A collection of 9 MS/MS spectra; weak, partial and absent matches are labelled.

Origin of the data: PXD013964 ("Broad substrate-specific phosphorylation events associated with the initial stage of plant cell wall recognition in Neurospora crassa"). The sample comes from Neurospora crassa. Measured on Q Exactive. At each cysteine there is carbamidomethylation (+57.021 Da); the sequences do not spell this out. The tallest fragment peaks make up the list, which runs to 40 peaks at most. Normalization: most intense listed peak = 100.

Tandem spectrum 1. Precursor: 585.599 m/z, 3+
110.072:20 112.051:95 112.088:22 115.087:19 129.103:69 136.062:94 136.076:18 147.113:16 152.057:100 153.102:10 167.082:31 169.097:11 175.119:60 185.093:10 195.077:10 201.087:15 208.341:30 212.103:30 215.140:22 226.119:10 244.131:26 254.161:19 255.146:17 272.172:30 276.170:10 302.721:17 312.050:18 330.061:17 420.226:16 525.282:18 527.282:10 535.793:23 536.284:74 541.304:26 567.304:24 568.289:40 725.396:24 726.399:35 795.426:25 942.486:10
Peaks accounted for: none made
What it could be: unassigned

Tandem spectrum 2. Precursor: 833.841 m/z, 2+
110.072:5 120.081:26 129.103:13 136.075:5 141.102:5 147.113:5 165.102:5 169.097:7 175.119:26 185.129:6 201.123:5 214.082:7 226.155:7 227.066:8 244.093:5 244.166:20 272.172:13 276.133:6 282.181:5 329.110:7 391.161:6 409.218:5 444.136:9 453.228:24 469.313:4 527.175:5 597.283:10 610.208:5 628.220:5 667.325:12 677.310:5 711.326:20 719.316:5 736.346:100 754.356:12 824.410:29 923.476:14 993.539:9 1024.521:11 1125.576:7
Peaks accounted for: 175.12 (y1 +R), 409.22 (y3 +YA), 597.28 (y5 +GM), 711.33 (y6 +N), 824.41 (y7 +I), 923.48 (y8 +V), 1024.52 (y9 +T), 1125.58 (y10 +T), 214.08 (b3-H3PO4), 329.11 (b4-H3PO4), 444.14 (b5-H3PO4), 136.08 (Imm-Y)
What it could be:
- SGS[+79.9663]DDTTVINGMYAR - 0.70
- S[+79.9663]GSDDTTVINGMYAR - 0.30

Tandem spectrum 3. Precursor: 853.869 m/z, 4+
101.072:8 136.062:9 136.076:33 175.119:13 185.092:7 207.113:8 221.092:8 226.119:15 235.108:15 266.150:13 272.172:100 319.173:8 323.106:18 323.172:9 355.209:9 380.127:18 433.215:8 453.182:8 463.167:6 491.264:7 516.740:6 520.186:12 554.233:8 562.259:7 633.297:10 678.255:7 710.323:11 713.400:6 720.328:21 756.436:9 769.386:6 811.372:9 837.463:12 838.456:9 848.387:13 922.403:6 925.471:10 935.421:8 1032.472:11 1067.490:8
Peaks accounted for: none made
What it could be: unidentified

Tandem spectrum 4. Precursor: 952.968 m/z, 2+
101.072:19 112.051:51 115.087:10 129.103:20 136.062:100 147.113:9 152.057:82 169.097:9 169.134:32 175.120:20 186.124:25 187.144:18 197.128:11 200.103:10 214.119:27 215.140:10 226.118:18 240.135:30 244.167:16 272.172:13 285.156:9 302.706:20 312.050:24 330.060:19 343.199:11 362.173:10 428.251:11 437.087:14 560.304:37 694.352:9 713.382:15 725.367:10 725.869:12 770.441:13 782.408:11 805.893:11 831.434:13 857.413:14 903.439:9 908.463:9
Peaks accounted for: none made
What it could be: no confident match

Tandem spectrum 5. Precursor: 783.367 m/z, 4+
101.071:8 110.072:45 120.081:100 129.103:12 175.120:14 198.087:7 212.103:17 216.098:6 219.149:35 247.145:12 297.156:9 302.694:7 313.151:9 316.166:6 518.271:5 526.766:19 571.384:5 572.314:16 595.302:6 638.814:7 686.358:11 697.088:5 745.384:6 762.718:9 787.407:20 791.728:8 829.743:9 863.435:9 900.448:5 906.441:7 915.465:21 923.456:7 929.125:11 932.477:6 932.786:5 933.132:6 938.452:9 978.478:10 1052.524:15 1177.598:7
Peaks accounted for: none made
What it could be: unidentified

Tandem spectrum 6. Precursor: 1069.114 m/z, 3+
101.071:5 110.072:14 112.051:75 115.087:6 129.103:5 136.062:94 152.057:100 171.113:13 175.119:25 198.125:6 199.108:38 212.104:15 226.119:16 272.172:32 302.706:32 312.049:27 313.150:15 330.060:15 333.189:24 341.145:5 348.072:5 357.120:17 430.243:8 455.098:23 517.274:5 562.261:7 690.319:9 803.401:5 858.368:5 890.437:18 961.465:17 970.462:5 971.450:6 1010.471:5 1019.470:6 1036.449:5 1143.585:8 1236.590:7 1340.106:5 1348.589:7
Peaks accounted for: none made
What it could be: unassigned

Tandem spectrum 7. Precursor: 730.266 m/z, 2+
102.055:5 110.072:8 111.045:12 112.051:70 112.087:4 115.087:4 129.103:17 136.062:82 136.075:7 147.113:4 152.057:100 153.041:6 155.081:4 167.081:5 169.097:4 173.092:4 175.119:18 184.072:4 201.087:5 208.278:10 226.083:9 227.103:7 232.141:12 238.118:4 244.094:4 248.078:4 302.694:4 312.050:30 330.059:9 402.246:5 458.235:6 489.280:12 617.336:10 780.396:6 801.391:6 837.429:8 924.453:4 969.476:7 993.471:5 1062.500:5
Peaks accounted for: 175.12 (y1 +R), 232.14 (y2 +G), 402.25 (y4 +GL), 489.28 (y5 +S), 617.34 (y6 +Q), 780.40 (y7 +Y), 837.43 (y8 +G), 924.45 (y9 +S), 993.47 (y10-H3PO4), 184.07 (b2-H3PO4), 112.09 (Imm-R-NH3), 136.08 (Imm-Y)
What it could be:
- S[+79.9663]NSS[+79.9663]SGYQSGLGR - 0.65
- S[+79.9663]NS[+79.9663]SSGYQSGLGR - 0.15
- SNS[+79.9663]S[+79.9663]SGYQSGLGR - 0.10

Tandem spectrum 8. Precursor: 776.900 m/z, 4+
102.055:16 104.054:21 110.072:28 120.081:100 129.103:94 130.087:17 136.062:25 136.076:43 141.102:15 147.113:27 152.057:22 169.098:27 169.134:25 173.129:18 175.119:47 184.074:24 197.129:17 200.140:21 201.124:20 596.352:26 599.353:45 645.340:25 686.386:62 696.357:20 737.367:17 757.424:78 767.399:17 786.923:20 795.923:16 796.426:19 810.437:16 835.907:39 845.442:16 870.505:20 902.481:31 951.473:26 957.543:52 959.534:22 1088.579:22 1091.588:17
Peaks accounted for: none made
What it could be: none found

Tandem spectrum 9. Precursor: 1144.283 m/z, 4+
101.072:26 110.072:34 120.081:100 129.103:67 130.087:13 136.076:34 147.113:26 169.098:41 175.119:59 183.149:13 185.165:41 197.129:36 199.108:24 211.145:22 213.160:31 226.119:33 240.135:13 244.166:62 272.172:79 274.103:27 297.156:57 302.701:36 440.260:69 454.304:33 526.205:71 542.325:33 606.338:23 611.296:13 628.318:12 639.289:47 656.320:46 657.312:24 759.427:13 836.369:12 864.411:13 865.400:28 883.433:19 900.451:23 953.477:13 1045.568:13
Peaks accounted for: none made
What it could be: unidentified